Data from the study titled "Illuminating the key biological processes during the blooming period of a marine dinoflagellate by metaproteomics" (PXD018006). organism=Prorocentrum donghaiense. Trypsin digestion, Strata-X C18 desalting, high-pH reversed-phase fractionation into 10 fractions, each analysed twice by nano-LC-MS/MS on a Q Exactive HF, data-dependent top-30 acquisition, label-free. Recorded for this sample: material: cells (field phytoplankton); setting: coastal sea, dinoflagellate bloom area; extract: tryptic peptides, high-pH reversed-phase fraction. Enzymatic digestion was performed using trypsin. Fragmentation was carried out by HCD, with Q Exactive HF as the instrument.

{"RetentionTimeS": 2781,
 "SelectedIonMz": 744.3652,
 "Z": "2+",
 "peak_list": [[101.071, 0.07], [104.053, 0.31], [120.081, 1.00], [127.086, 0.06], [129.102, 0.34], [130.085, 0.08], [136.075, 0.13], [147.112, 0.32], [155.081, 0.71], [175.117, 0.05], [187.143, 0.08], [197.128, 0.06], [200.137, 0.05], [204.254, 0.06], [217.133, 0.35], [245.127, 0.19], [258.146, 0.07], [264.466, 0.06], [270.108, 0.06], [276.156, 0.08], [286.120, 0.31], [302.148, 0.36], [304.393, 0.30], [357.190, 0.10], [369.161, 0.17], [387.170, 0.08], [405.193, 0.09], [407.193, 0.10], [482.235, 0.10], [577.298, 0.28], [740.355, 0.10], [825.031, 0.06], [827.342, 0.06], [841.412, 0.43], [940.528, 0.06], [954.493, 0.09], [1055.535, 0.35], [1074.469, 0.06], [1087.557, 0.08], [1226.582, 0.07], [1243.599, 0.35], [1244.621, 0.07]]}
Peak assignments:
imm F	120.081
internal-PG	155.081
y(7)	841.412
b(3)	302.148
a(2)	217.133
y(9)	1055.535
y(11)	1243.599
y(1)-H2O	129.102
y(1)	147.112
imm M	104.053
internal-PGM	286.120
y(5)	577.298
b(2)	245.127
imm Y	136.075
y(3)	407.193
y(6)	740.355
y(8)	954.493
y(2)	276.156
y(1)-NH3	130.085
internal-PGMT	387.170
y(11)-NH3	1226.582
y(2)-H2O	258.146
internal-PG-CO	127.086
Match: FPGMTITYGLMEK (secure)
Elemental formula: C68H106N14O19S2 | Theoretical neutral mass: 1486.7200 Da | Bond coverage: 10 of 12 | Neutral mass: 1486.716 Da | Order taken from the database: F1-P2, G9-L10